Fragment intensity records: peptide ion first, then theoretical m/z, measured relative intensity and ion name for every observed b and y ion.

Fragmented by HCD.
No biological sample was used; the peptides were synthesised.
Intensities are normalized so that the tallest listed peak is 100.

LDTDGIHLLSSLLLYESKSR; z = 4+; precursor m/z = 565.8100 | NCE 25
"229.1183","16" b2
"385.1956","3" y6²⁺
"441.7376","3" y7²⁺
"477.2780","3" y4
"498.2797","2" y8²⁺
"549.3139","3" y14³⁺
"598.3377","1" y10²⁺
"606.0157","11" y16³⁺
"633.3405","2" b12²⁺
"641.8537","6" y11²⁺
"644.3581","10" y17³⁺
"678.0406","100" y18³⁺
"689.8824","1" b13²⁺
"698.3958","6" y12²⁺
"716.3829","82" y19³⁺
"754.9377","4" y13²⁺
"769.3839","7" y6
"823.4672","6" y14²⁺
"882.4680","3" y7
"908.5200","1" y16²⁺
"1265.6736","1" b12

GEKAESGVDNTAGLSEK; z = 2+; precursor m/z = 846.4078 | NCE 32
"147.1128","26" y1
"187.0713","12" b2
"276.1554","16" y2
"315.1663","16" b3
"363.1874","64" y3
"386.2034","88" b4
"476.2715","18" y4
"515.2460","46" b5
"533.2930","69" y5
"544.7463","3" b11²⁺
"602.2780","19" b6
"604.3301","44" y6
"659.2995","7" b7
"705.3777","25" y7
"753.3757","71" y15²⁺
"758.3679","16" b8
"773.3550","3" b16²⁺
"819.4207","45" y8
"873.3948","13" b9
"934.4476","54" y9
"987.4378","7" b10
"1033.5160","17" y10
"1088.4855","8" b11
"1090.5375","63" y11
"1159.5226","16" b12
"1177.5696","100" y12
"1216.5441","10" b13
"1306.6121","75" y13
"1329.6281","11" b14
"1377.6492","78" y14
"1416.6602","4" b15
"1505.7441","3" y15
"1545.7028","4" b16

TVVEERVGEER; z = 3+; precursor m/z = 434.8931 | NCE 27
"175.1190","2" y1
"201.1234","9" b2
"304.1616","5" y2
"373.2012","1" y6²⁺
"437.7225","9" y7²⁺
"502.2438","12" y8²⁺
"551.7780","100" y9²⁺
"601.3122","7" y10²⁺

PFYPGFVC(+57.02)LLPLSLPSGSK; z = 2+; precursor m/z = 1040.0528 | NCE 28
"234.1448","2" y2
"245.1284","95" b2
"291.1663","5" y3
"378.1983","3" y4
"408.1918","37" b3
"475.2511","81" y5
"505.2445","5" b4
"562.2660","7" b5
"588.3351","13" y6
"675.3672","18" y7
"709.3344","13" b6
"759.4235","6" y14²⁺
"808.4028","12" b7
"836.4606","43" y16²⁺
"885.5040","100" y9
"917.9922","22" y17²⁺
"968.4335","3" b8
"998.5881","26" y10
"1081.5176","5" b9
"1111.6721","9" y11
"1194.6016","9" b10
"1271.7028","27" y12
"1370.7712","10" y13
"1517.8396","2" y14
"1574.8611","3" y15
"1671.9138","14" y16

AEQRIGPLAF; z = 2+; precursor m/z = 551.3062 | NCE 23
"166.0863","27" y1
"201.0870","9" b2
"237.1234","32" y2
"329.1456","2" b3
"376.7061","5" b7²⁺
"433.2481","26" b8²⁺
"447.2602","14" y4
"451.2664","7" y8²⁺
"468.7667","100" b9²⁺
"485.2467","7" b4
"504.2816","11" y5
"515.7877","2" y9²⁺
"598.3307","16" b5
"617.3657","4" y6
"655.3522","16" b6
"773.4669","4" y7
"865.4890","32" b8
"901.5254","10" y8
"936.5261","25" b9

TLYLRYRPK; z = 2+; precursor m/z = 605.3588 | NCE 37
"147.1128","17" y1
"215.1390","100" b2
"244.1656","44" y2
"378.2024","28" b3
"400.2667","11" y3
"483.7796","72" b7²⁺
"498.2929","17" y7²⁺
"532.3060","6" b8²⁺
"554.8349","6" y8²⁺
"563.3300","39" y4
"647.3875","17" b5
"995.5785","6" y7

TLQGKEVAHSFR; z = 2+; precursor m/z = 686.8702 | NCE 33
"175.1190","8" y1
"215.1390","12" b2
"322.1874","3" y2
"343.1976","100" b3
"409.2194","8" y3
"515.7751","7" y9²⁺
"546.2783","9" y4
"579.8044","12" y10²⁺
"617.3154","16" y5
"636.3464","9" y11²⁺
"716.3839","12" y6
"845.4265","29" y7
"964.5211","3" b9
"1030.5428","32" y9
"1158.6014","15" y10